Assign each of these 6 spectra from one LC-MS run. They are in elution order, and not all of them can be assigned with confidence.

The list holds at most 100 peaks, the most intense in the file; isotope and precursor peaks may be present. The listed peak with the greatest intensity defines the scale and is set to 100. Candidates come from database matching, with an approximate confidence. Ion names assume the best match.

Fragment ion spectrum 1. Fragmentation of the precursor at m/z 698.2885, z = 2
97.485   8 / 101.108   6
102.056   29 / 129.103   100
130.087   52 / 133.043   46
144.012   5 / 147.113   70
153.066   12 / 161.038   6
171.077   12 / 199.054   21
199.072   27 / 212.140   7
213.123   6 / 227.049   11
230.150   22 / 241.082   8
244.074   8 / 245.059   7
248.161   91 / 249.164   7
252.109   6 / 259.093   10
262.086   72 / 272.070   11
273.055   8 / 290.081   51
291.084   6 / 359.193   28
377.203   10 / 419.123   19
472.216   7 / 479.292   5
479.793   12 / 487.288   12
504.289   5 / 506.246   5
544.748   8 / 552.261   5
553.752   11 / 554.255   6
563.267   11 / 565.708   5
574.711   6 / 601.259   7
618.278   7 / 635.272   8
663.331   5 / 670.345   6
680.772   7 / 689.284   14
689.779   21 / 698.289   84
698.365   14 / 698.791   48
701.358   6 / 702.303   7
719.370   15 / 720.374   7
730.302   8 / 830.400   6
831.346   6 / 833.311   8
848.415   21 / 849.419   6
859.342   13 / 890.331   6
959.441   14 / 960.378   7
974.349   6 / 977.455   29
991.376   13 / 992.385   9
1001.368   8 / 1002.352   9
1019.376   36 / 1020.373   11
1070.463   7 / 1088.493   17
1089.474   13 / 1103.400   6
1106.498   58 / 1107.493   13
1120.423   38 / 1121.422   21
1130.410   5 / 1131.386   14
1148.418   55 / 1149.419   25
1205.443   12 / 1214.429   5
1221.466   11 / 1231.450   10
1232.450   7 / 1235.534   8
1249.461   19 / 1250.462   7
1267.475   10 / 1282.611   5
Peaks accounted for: -
Interpretation: unidentified

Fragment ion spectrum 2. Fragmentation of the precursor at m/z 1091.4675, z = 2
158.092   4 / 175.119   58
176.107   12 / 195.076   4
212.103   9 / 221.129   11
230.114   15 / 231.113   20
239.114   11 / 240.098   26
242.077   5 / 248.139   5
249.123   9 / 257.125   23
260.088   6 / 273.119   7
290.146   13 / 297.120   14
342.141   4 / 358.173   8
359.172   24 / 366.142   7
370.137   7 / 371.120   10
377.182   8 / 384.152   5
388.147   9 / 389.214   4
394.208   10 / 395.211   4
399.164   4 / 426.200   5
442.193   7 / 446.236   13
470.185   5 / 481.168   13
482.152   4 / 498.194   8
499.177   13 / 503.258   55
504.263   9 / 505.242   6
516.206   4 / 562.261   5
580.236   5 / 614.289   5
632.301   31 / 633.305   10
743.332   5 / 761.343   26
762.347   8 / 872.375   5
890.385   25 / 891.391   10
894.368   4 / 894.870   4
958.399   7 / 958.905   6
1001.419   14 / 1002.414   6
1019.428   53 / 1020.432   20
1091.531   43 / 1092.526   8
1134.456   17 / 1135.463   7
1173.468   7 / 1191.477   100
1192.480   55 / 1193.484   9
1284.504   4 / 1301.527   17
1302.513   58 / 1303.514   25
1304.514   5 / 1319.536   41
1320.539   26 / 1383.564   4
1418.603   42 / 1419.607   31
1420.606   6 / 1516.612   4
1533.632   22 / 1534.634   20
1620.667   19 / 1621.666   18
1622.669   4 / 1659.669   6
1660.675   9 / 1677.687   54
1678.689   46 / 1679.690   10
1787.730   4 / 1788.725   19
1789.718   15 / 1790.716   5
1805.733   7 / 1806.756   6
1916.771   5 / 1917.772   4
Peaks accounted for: -
Interpretation: unassigned

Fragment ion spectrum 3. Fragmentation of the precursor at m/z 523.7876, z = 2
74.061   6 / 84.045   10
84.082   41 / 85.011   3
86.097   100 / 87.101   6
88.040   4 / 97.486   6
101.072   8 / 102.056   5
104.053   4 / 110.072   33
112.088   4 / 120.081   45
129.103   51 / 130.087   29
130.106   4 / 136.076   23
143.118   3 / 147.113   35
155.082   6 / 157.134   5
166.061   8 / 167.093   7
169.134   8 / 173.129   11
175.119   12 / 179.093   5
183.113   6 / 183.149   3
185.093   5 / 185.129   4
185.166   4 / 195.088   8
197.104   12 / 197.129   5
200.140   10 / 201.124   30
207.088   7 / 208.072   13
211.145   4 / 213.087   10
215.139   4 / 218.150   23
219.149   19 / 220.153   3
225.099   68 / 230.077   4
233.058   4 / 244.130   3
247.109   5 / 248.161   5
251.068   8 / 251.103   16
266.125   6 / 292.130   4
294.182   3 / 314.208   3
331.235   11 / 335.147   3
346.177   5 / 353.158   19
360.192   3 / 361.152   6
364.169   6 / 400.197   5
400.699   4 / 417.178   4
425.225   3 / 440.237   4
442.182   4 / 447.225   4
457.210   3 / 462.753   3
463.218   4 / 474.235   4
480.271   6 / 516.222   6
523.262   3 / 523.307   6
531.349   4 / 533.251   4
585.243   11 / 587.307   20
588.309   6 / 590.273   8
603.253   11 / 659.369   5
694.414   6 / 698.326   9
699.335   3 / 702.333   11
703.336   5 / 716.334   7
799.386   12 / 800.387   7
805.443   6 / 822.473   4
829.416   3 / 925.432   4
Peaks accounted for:
147.113,y(1)
218.150,y(2)
331.235,y(3)
531.349,y(5)
694.414,y(6)
822.473,y(7)
480.271,y(8)++
225.099,b(2)
353.158,b(3)
516.222,b(4)
603.253,b(5)
716.334,b(6)
829.416,b(7)
129.103,y(1)-H2O
130.087,y(1)-NH3
200.140,y(2)-H2O
201.124,y(2)-NH3
314.208,y(3)-NH3
805.443,y(7)-NH3
207.088,b(2)-H2O
335.147,b(3)-H2O
585.243,b(5)-H2O
698.326,b(6)-H2O
197.104,a(2)
157.134,internal LA-CO
185.129,internal LA
251.103,internal YS
266.125,internal HQ
292.130,internal QY
84.045,immonium Q-NH3
84.082,immonium K-NH3
86.097,immonium L/I
101.072,immonium Q
110.072,immonium H
136.076,immonium Y
87.101,immonium L/I iso1
130.106,y(1)-H2O iso1
699.335,b(6)-H2O iso1
Interpretation: SHQYSILAK, probability 0.75

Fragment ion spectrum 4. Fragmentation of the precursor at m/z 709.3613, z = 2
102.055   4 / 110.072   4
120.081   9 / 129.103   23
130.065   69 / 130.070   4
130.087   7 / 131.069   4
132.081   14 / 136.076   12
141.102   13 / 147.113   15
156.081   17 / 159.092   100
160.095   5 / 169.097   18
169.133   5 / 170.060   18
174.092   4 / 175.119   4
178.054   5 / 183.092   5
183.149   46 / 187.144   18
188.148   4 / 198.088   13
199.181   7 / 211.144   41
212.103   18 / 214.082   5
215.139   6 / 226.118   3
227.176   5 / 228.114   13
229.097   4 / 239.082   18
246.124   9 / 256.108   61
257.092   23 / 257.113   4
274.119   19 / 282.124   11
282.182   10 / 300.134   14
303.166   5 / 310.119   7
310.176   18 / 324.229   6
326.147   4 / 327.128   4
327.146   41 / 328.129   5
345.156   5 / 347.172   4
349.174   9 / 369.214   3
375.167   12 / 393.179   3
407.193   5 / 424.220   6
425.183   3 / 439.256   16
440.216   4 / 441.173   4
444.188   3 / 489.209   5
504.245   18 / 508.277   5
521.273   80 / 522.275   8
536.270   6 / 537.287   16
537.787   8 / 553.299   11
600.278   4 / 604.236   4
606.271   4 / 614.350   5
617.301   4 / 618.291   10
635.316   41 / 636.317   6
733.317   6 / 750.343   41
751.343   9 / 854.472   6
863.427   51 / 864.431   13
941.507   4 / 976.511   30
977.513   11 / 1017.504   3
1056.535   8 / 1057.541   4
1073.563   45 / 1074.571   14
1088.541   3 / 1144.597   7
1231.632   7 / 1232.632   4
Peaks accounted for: -
Interpretation: unknown

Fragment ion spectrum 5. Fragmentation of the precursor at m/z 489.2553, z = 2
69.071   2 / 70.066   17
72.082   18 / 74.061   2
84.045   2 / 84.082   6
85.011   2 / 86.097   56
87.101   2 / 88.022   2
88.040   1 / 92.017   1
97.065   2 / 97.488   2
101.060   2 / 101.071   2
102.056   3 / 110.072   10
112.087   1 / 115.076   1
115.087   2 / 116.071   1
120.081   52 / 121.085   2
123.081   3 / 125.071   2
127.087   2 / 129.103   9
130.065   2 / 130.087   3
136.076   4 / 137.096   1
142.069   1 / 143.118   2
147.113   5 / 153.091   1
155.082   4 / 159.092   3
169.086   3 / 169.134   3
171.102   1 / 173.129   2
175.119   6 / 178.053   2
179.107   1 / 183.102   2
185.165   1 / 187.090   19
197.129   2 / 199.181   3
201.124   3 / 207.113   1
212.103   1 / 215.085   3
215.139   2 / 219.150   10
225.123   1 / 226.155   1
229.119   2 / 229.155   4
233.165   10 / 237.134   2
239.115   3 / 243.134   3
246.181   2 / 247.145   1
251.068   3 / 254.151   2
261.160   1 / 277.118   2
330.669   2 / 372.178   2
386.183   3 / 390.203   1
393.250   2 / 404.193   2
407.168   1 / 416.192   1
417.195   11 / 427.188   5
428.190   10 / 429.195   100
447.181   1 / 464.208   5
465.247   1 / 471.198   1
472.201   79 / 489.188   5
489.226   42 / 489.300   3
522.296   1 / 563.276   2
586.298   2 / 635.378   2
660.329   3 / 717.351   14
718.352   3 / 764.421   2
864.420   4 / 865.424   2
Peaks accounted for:
175.119,y(1)
464.208,y(3)
563.276,y(4)
660.329,y(5)
330.669,y(5)++
717.351,y(6)
864.420,y(7)
261.160,b(2)
447.181,y(3)-NH3
233.165,a(2)
254.151,internal GPV
70.066,immonium P
72.082,immonium V
86.097,immonium L/I
112.087,immonium R-NH3
120.081,immonium F
159.092,immonium W
87.101,immonium L/I iso1
121.085,immonium F iso1
718.352,y(6) iso1
865.424,y(7) iso1
Interpretation: IFGPVWCR, probability 0.90

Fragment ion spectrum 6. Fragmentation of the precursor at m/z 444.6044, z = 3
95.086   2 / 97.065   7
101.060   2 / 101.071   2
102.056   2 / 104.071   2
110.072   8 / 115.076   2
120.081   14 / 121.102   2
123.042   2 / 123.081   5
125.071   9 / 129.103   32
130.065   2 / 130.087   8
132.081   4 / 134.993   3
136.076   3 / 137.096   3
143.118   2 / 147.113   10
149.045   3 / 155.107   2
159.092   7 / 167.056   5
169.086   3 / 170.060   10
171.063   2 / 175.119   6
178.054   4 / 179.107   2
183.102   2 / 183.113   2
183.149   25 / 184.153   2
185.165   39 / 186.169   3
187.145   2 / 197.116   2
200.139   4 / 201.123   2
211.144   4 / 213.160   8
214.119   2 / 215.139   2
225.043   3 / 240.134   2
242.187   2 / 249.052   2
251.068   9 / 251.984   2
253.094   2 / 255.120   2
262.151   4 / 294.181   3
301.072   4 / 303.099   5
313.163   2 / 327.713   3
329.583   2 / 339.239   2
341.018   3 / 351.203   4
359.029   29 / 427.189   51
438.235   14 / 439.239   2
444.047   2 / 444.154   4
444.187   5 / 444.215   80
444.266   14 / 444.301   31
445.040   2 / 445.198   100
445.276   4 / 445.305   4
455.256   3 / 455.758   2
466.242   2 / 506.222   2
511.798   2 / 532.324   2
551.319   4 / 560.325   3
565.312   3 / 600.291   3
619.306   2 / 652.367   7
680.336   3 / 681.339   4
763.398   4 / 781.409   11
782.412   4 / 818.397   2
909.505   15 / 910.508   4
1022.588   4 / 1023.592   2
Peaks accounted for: -
Interpretation: unassigned

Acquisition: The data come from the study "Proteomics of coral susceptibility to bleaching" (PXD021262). Recorded for this sample: organism: Montipora capitata; material: coral tissue and skeletal matrix. The protein sample was treated with trypsin for digestion. Mass spectrometer: Q Exactive. Fragmentation method: HCD.